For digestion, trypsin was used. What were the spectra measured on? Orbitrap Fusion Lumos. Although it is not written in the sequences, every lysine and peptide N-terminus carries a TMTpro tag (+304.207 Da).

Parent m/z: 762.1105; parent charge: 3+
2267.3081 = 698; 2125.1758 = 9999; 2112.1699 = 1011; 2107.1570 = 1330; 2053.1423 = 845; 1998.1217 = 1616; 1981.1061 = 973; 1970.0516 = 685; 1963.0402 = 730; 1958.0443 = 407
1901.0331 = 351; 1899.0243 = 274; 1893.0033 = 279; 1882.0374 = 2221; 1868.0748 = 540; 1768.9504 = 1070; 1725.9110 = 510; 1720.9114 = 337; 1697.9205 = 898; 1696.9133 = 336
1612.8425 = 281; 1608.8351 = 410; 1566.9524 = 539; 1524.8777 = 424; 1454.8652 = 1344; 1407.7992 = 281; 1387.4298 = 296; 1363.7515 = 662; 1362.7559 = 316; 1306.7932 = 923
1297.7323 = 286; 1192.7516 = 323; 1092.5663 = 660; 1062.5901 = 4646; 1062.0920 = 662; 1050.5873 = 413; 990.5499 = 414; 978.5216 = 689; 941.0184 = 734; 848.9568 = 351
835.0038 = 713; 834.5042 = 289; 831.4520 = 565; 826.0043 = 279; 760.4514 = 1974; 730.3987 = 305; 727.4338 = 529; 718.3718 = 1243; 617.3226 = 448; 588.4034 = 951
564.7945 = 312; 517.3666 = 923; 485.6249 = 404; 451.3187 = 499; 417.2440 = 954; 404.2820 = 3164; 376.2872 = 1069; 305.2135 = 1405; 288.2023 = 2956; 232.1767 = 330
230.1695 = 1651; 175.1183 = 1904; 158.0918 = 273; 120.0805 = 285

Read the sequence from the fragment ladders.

The neutral mass is 2283.310 Da for the 3+ precursor at m/z 762.1105.

y series, read from the C-terminus, starting from water plus a proton (19.018):
y1 175.1183: +156.1005 = R
y2 288.2023: +113.0840 = L/I
y3 417.2440: +129.0417 = E
y5 617.3226: +200.0786 = a gap consistent with A + E, or C + P
y6 718.3718: +101.0492 = T
y7 831.4520: +113.0802 = L/I
y8 978.5216: +147.0696 = F
y9 1092.5663: +114.0447 = N
y10 1524.8777: +432.3114 = K(+304.21)
y12 1696.9133: +172.0356 = a gap consistent with D + G
Going from the last y ion to the whole peptide (MH+): 587.40 = a gap of unknown composition

The b series goes from the N-terminus, and its starting value is a proton (1.007):
b1 404.2820: +403.2747 = V with the terminal +304.21
b2 517.3666: +113.0846 = L/I
b3 588.4034: +71.0368 = A
b5 760.4514: +172.0480 = a gap consistent with D + G
b6 1192.7516: +432.3002 = K(+304.21)
b7 1306.7932: +114.0416 = N
b9 1566.9524: +260.1592 = a gap consistent with F + L/I
b? 1868.0748: +301.1224 = a gap consistent with D + W
Beyond the last b ion, up to the whole peptide (MH+, less water): 398.23 = a gap of unknown composition

The steps fix VLA[172.0480 Da]KNFLT[200.0786 Da]ELR, where a mass stands for residues that they leave open. Mass does not tell L from I, so L stands for either.

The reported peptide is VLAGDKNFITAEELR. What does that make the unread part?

Gap 172.0480 -> GD (172.048)
Gap 200.0786 -> AE (200.080)
Whole peptide: calculated 2283.308 Da, measured 2283.310.

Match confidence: 0.99
Peaks accounted for: y1+ 175.12 | y2+ 288.20 | y3+ 417.24 | y5+ 617.32 | y6+ 718.37 | y7+ 831.45 | y8+ 978.52 | y9+ 1092.57 | y10+ 1524.88 | y12+ 1696.91 | y12++ 848.96 | y14++ 941.02 | b1+ 404.28 | b2+ 517.37 | b3+ 588.40 | b5+ 760.45 | b6+ 1192.75 | b7+ 1306.79 | b8++ 727.43 | b9+ 1566.95 | b10++ 834.50 | b12+ 1868.07 | y1-NH3+ 158.09 | b13-NH3++ 990.55 | a1+ 376.29 | Imm-F 120.08 | cleaved tag 305.21